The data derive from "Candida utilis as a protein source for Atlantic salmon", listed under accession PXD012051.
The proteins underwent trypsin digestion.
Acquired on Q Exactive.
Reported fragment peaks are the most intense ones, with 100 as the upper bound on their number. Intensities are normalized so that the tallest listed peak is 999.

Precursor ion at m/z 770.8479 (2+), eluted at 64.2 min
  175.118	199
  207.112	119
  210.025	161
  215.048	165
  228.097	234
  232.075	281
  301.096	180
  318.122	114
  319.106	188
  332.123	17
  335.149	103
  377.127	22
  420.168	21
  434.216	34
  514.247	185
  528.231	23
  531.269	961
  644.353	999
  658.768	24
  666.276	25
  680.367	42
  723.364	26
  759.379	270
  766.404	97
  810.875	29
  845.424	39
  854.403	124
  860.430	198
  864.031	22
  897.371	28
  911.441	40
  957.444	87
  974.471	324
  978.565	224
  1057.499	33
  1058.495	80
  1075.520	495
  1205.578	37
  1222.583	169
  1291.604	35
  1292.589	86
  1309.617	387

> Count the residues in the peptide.
It contains 13 residues.

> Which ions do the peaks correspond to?
y1 +R = 175.118 | y2 +C[+57.0215] = 335.149 | y3 +V = 434.216 | y4 +P = 531.269 | y5 +L = 644.353 | y6 +D = 759.379 | y7 +T = 860.430 | y8 +N = 974.471 | y9 +T = 1075.520 | y10 +F = 1222.583 | y11 +S = 1309.617 | b2 +AC[+57.0215] = 232.075 | b3 +S = 319.106 | y2-NH3 = 318.122 | y4-NH3 = 514.247 | y8-NH3 = 957.444 | y9-H2O = 1057.499 | y9-NH3 = 1058.495 | y11-H2O = 1291.604 | y11-NH3 = 1292.589 | b3-H2O = 301.096

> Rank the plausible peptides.
AC[+57.0215]SFTNTDLPVC[+57.0215]R
How sure: 99%
Next best: none close

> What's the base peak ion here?
The ion y5 accounts for m/z 644.353: the last 5 residues (LPVCR), charge 1+.

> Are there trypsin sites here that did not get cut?
The peptide contains none.